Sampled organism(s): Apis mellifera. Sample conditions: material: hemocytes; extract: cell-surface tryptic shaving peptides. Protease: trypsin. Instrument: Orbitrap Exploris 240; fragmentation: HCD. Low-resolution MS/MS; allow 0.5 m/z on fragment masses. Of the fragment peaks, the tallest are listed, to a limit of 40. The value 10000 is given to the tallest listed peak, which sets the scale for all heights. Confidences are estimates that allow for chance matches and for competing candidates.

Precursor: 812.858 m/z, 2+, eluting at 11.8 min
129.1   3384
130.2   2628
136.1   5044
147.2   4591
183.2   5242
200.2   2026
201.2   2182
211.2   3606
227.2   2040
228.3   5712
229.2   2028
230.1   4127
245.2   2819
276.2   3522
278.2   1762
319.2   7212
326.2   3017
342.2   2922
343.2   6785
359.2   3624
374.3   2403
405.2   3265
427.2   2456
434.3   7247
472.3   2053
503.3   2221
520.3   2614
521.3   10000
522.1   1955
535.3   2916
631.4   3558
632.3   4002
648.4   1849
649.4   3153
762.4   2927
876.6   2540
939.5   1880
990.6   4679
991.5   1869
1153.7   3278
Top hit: LNDEYNNLQSN[Deamidated]GDK
Estimated probability: 98%
Formula: C66H101N19O29
Monoisotopic mass: 1623.7013 Da
Intensity explained: 60%
Bond coverage: 11 of 13
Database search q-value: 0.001
From protein: Endoplasmic reticulum transmembrane protein (413613, A0A7M7R6L3)
Residues the ladder does not order: L1-N2, G12-D13
Peaks accounted for:
129.1   3384 = y1-H2O
130.2   2628 = none
136.1   5044 = immonium Y
147.2   4591 = y1
183.2   5242 = none
200.2   2026 = a2
201.2   2182 = none
211.2   3606 = b2-NH3
227.2   2040 = none
228.3   5712 = b2
229.2   2028 = none
230.1   4127 = none
245.2   2819 = y2-NH3
276.2   3522 = none
278.2   1762 = none
319.2   7212 = y3
326.2   3017 = b3-NH3
342.2   2922 = none
343.2   6785 = b3
359.2   3624 = none
374.3   2403 = none
405.2   3265 = none
427.2   2456 = none
434.3   7247 = y4
472.3   2053 = b4
503.3   2221 = y5-H2O
520.3   2614 = none
521.3   10000 = y5
522.1   1955 = none
535.3   2916 = none
631.4   3558 = none
632.3   4002 = none
648.4   1849 = none
649.4   3153 = y6
762.4   2927 = y7
876.6   2540 = y8
939.5   1880 = none
990.6   4679 = y9
991.5   1869 = y9 M+1
1153.7   3278 = y10